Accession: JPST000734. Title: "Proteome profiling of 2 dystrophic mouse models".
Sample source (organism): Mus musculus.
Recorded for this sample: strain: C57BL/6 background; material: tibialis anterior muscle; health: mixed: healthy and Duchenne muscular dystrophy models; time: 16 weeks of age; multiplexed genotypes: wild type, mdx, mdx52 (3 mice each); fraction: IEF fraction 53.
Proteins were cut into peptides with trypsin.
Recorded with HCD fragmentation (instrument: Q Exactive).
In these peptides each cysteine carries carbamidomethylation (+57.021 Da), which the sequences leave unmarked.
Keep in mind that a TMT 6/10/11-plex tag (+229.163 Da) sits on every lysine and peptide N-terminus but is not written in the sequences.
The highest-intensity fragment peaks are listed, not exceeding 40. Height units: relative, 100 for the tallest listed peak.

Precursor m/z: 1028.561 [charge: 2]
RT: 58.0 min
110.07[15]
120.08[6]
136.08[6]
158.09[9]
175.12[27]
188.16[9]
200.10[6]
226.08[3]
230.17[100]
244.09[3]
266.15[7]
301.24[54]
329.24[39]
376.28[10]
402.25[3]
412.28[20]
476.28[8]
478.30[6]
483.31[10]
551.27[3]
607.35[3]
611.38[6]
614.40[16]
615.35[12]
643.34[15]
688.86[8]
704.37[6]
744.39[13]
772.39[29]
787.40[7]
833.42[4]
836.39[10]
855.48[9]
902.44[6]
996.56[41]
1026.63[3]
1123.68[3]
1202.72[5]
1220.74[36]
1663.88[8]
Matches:
- VM(ox)ACEPPALVELVGAVR: almost certain, 99%
Modifications: oxidation on M2 | Formula: C87[13C]4H155N22[15N]O26S2 | Theoretical neutral mass: 2055.1060 Da | Explained intensity: 77% | Backbone bonds with an ion: 9 of 16 | Protein: Soluble scavenger receptor cysteine-rich domain-containing protein SSC5D (Ssc5d, Q8BV57) | Protein's organism: Mus musculus | Order not shown by the fragments: A3-E5, L9-E11, L12-V13, G14-V16
Peak annotations: 230.17 [cleaved tag]; 301.24 [a1]; 996.56 [precursor-CH4SO++]; 329.24 [b1]; 1220.74 [y12]; 772.39 [b5-CH4SO]; 175.12 [y1]; 412.28 [b2-CH4SO]; 614.40 [y6]; 643.34 [b4-CH4SO]; 836.39 [b5]; 483.31 [b3-CH4SO]; 158.09 [y1-NH3]; 476.28 [b2]; 1663.88 [y16-CH4SO]; 266.15 [int PPA]; 478.30 [y9++]; 1202.72 [y12-H2O]; 607.35 [int PPALVE]; 402.25 [y4]; 1026.63 [y10]; 1123.68 [y11]